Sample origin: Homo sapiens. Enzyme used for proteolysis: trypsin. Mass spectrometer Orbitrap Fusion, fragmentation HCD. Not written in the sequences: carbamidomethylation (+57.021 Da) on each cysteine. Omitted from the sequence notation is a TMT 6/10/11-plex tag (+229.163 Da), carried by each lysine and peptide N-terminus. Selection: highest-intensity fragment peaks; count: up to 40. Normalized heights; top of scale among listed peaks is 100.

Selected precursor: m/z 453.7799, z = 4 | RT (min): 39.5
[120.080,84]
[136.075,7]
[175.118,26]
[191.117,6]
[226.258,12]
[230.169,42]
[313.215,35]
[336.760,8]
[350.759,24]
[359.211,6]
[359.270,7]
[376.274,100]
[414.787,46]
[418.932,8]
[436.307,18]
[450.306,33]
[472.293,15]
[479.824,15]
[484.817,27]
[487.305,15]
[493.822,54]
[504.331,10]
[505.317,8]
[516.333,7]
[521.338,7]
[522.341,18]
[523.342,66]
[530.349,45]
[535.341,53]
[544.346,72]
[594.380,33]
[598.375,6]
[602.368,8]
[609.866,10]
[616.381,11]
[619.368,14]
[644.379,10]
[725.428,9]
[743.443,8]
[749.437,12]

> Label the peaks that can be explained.
376.27 [y1] | 523.34 [y2] | 594.38 [y3] | 350.76 [b2++] | 414.79 [b3++] | 450.31 [b4++] | 493.82 [b5++] | 544.35 [b6++] | 609.87 [b7++] | 484.82 [b5-H2O++] | 535.34 [b6-H2O++] | 120.08 [immonium F] | 230.17 [intact tag]

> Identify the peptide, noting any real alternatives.
KIQASTMAFK 0.99

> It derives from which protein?
Transgelin-2 (TAGLN2, P37802), residues 79 to 88.

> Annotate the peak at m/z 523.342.
m/z 523.342 is y2: the last 2 residues (FK), charge 1+.

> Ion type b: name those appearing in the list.
b2, b3, b4, b5, b6 and b7.